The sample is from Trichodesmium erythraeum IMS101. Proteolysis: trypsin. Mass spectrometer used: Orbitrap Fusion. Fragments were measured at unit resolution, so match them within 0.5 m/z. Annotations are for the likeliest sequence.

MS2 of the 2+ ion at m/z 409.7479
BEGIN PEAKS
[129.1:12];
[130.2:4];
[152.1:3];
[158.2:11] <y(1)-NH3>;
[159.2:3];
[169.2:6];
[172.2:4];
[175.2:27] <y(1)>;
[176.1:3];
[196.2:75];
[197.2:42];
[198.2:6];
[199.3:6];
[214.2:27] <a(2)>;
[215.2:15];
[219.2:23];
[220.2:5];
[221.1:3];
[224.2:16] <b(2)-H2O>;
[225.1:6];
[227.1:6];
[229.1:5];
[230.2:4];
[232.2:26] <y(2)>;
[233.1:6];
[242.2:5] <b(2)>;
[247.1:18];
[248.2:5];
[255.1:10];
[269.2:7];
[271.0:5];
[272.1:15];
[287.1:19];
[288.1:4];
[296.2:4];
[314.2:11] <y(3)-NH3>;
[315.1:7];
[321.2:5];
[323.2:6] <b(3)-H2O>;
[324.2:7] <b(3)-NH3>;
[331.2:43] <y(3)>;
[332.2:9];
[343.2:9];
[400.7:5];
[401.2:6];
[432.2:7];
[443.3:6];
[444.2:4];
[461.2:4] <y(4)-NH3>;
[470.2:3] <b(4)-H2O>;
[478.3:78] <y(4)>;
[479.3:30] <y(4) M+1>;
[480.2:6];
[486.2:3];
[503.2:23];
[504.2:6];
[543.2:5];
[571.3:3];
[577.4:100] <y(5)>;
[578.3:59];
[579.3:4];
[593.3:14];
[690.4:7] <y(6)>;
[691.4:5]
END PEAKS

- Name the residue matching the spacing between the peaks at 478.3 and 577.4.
  The peaks are 99.1 apart, matching valine (V) with residue mass 99.1.

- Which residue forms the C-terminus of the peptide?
  The residue is arginine (R).

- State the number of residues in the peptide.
  The peptide has 7 residues.

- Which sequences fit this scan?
  QIVFVGR
Match confidence: 0.99

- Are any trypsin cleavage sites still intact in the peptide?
  Missed cleavages: none.

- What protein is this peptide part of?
  N-acyl-D-glucosamine 2-epimerase (Tery_5018, Q10UZ4), residues 91 to 97.